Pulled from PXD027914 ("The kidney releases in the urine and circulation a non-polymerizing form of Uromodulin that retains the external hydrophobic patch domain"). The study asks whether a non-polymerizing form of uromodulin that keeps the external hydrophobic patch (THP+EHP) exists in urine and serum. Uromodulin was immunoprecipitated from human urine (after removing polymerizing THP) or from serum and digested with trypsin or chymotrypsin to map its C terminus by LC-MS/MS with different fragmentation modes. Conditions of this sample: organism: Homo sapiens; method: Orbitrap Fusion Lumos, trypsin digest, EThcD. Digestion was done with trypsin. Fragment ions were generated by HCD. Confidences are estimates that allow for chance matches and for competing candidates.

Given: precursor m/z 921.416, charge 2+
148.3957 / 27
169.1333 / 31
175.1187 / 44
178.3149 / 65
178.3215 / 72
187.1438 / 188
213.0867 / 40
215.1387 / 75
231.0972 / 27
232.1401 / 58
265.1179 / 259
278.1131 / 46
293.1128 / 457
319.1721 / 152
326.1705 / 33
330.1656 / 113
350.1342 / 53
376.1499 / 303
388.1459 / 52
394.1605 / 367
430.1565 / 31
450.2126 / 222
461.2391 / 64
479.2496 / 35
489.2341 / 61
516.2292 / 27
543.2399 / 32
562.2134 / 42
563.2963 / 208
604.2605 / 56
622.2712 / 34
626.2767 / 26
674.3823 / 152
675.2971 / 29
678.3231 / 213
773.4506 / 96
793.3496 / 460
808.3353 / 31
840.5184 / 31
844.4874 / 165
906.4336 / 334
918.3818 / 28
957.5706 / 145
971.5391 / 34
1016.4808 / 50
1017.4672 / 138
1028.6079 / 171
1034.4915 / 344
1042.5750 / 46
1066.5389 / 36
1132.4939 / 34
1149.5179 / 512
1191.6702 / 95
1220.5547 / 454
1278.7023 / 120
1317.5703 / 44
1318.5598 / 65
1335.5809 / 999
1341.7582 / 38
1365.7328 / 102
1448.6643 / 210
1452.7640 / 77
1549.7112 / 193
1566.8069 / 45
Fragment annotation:
ion	m/z
y1 +R	175.1187
y2 +G	232.1401
y3 +S	319.1721
y4 +M	450.2126
y5 +I	563.2963
y6 +D	678.3231
y7 +D	793.3496
y8 +I	906.4336
y9 +Q	1034.4915
y10 +D	1149.5179
y11 +A	1220.5547
y12 +D	1335.5809
y13 +I	1448.6643
y14 +T	1549.7112
b2 +YE	293.1128
b3 +T	394.1605
b5 +ID	622.2712
b7 +AD	808.3353
y9-H2O	1016.4808
y9-NH3	1017.4672
y10-NH3	1132.4939
y12-H2O	1317.5703
y12-NH3	1318.5598
b3-H2O	376.1499
b4-H2O	489.2341
b5-H2O	604.2605
b6-H2O	675.2971
b8-H2O	918.3818
a2	265.1179
TI-CO internal	187.1438
ET-H2O internal	213.0867
TI internal	215.1387
ET internal	231.0972
TID internal	330.1656
DADQ internal	430.1565
Peptide candidates:
#1 YETIDADQIDDIMSGR, probability 98%
Mods: none; Chemical formula: C76H120N20O31S; Calculated mass: 1840.8149 Da; Matched intensity: 78%; Precursor neutral mass: 1840.817 Da; Order not fixed by the main ion series: Y1-E2